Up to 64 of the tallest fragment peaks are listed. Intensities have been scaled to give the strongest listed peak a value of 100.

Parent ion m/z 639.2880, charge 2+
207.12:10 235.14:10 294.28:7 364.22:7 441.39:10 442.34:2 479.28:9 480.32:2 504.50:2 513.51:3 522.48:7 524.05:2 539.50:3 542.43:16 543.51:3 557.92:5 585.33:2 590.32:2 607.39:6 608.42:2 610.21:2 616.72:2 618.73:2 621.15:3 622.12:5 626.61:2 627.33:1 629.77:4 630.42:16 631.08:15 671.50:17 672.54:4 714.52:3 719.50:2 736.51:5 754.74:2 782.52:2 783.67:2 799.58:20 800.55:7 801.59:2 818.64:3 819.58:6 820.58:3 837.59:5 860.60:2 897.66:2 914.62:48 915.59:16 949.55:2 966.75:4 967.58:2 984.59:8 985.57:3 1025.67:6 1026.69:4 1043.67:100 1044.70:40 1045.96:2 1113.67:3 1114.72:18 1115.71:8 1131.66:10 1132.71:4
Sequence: YAEDQETFFK
Probability correct: 0.99
Next best: nothing close
Chemical formula: C59H80N12O20 | Monoisotopic mass: 1276.5612 Da | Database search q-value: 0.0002
Peak assignments:
207.12 10 a2
235.14 10 b2
294.28 7 y2
364.22 7 b3
441.39 10 y3
442.34 2 y3 isotope
479.28 9 b4
480.32 2 b4 isotope
504.50 2 ?
513.51 3 ?
522.48 7 y8++
524.05 2 ?
539.50 3 ?
542.43 16 y4
543.51 3 y4 isotope
557.92 5 y9++
585.33 2 ?
590.32 2 b5-NH3
607.39 6 b5
608.42 2 b5 isotope
610.21 2 ?
616.72 2 ?
618.73 2 ?
621.15 3 ?
622.12 5 ?
626.61 2 ?
627.33 1 ?
629.77 4 ?
630.42 16 p-H2O++
631.08 15 ?
671.50 17 y5
672.54 4 y5 isotope
714.52 3 ?
719.50 2 b6-NH3
736.51 5 b6
754.74 2 ?
782.52 2 y6-NH3
783.67 2 ?
799.58 20 y6
800.55 7 y6 isotope
801.59 2 ?
818.64 3 ?
819.58 6 b7-H2O
820.58 3 ?
837.59 5 b7
860.60 2 ?
897.66 2 ?
914.62 48 y7
915.59 16 y7 isotope
949.55 2 ?
966.75 4 ?
967.58 2 ?
984.59 8 b8
985.57 3 b8 isotope
1025.67 6 y8-H2O
1026.69 4 y8-H2O isotope
1043.67 100 y8
1044.70 40 y8 isotope
1045.96 2 ?
1113.67 3 b9-H2O
1114.72 18 y9
1115.71 8 y9 isotope
1131.66 10 b9
1132.71 4 b9 isotope

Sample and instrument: This sample is of Selaginella moellendorffii origin. Proteins were digested with trypsin. Data were collected on Orbitrap Fusion Lumos. MS2 resolution: low (0.5 m/z tolerance).